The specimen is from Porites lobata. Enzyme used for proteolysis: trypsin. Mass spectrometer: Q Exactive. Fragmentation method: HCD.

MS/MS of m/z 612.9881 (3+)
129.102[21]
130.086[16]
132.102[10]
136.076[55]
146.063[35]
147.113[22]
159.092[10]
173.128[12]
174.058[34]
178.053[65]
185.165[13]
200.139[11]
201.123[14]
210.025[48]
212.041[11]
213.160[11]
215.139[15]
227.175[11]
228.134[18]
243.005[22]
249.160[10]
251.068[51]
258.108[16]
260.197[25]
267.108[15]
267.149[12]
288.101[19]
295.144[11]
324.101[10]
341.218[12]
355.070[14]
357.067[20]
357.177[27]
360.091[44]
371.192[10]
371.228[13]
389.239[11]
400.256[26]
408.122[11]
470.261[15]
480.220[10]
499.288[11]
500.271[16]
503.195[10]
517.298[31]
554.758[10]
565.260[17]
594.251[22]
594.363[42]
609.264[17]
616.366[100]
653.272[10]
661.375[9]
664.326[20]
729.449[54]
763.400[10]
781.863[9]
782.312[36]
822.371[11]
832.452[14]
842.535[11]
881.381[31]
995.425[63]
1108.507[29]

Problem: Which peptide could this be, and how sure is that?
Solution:
1) [Acetyl]-MNVEHEVNLLVQEIK - 0.99

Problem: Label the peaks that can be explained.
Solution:
129.102,y1-18
130.086,y1-17
146.063,a1
147.113,y1
174.058,b1
185.165,int. LV-28
200.139,int. NL-28
213.160,int. LV
227.175,int. LL
228.134,int. NL
258.108,int. QE
260.197,y2
267.108,int. EH
288.101,b2
341.218,int. NLL
357.177,int. VQE
371.192,int. QEI
371.228,y3-18
389.239,y3
470.261,int. LVQE
480.220,int. NVEH
499.288,y4-18
500.271,y4-17
517.298,y4
554.758,b9^2+
616.366,y5
653.272,b5
661.375,y11^2+
729.449,y6
782.312,b6
832.452,y14^2+
842.535,y7
881.381,b7
995.425,b8
1108.507,b9